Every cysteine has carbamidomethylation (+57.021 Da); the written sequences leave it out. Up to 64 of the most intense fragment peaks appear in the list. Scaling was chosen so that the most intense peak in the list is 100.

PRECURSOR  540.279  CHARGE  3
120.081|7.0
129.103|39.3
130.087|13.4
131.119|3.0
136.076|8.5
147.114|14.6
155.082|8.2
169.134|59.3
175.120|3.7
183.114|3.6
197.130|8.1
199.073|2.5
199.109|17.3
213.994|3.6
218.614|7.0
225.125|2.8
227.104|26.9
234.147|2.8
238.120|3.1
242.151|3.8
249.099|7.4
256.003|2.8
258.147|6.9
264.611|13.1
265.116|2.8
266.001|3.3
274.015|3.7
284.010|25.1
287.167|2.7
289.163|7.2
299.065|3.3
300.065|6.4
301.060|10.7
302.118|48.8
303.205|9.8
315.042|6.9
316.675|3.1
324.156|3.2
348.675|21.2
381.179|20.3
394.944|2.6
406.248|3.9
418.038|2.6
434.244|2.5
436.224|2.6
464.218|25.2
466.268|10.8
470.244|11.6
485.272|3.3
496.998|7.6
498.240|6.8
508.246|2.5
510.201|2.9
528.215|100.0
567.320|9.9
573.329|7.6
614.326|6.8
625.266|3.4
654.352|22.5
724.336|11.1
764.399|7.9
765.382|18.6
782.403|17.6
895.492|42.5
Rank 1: PEPGM(+15.99)PVIQSTYGVK
Reliability: 0.99
Could also be: none close
Formula: C72H115N17O23S
Matched intensity: 72%
Cleavages seen: 12 of 14
Species: Homo sapiens
Observed mass: 1617.815 Da
Marked peaks: 129.103 (y1-H2O), 130.087 (y1-NH3), 136.076 (imm Y), 147.114 (y1), 155.082 (int PG), 169.134 (int PV-CO), 197.130 (int PV), 199.109 (a2), 225.125 (y4-NH3 2+), 227.104 (b2), 242.151 (int IQ), 302.118 (int PGM(+15.99)), 303.205 (y3), 324.156 (b3), 381.179 (b4), 464.218 (b5-CH4SO), 466.268 (y4), 498.240 (int PGM(+15.99)PV), 510.201 (b5-H2O), 528.215 (b5), 567.320 (y5), 625.266 (b6), 654.352 (y6), 724.336 (b7), 764.399 (y7-H2O), 765.382 (y7-NH3), 782.403 (y7), 895.492 (y8)

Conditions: The origin of the sample is Homo sapiens. The technique used to fragment the peptides was HCD.